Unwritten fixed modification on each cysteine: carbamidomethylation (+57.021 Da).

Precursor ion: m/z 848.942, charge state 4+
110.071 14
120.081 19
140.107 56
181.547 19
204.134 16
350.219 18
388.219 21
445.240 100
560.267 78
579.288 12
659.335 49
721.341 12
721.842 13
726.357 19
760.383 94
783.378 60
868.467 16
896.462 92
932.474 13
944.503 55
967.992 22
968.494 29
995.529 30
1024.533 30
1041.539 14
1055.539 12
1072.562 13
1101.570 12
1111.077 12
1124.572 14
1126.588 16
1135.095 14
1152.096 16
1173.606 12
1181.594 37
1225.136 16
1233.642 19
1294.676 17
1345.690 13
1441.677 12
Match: VIHDNFGIVEGLMTTVHAITATQK(prop)TVDGPSGK
Conf.: good, 90%
Chemical formula: C149H242N40O48S | Calculated mass: 3391.7446 Da | Matched intensity: 87% | Cleavages seen: 21 of 31 | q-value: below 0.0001 | Protein: Glyceraldehyde-3-phosphate dehydrogenase (GAPDH, P04406) | Position in protein: 163-194 | Order not shown by the fragments: V1-H3, D4-N5, M13-H17, T20-A21, P29-S30, G31-K32
Ion assignments:
110.071 14 imm. H
120.081 19 imm. F
140.107 56 unknown
181.547 19 unknown
204.134 16 y(2)
350.219 18 b(3)
388.219 21 y(4)
445.240 100 y(5)
560.267 78 y(6)
579.288 12 b(5)
659.335 49 y(7)
721.341 12 unknown
721.842 13 unknown
726.357 19 b(6)
760.383 94 y(8)
783.378 60 b(7)
868.467 16 a(8)
896.462 92 b(8)
932.474 13 b(17)++
944.503 55 y(9)
967.992 22 b(18)++
968.494 29 b(18)++ iso1
995.529 30 b(9)
1024.533 30 b(19)++
1041.539 14 y(20)-NH3++
1055.539 12 y(10)-NH3
1072.562 13 y(10)
1101.570 12 b(21)-H2O++
1111.077 12 unknown
1124.572 14 b(10)
1126.588 16 y(22)-NH3++
1135.095 14 y(22)++
1152.096 16 b(22)-H2O++
1173.606 12 y(11)
1181.594 37 b(11)
1225.136 16 b(23)++
1233.642 19 unknown
1294.676 17 b(12)
1345.690 13 y(13)
1441.677 12 unknown

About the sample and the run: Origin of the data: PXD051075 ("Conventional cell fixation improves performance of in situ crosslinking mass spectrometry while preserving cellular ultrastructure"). Species listed for the study: Escherichia coli and Homo sapiens. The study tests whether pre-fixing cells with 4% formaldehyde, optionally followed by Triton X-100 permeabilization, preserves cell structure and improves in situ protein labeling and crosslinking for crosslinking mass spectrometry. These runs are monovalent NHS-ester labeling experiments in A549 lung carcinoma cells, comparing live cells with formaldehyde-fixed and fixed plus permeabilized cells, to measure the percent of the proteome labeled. Sample details: strain: A549; material: cells; treatment: 4% formaldehyde fixation; dose: 1 mM labeling reagent; time: 30 min labeling; medium: Ham's F-12K with 10% FBS. Protease: trypsin. Acquired on Orbitrap Eclipse with HCD.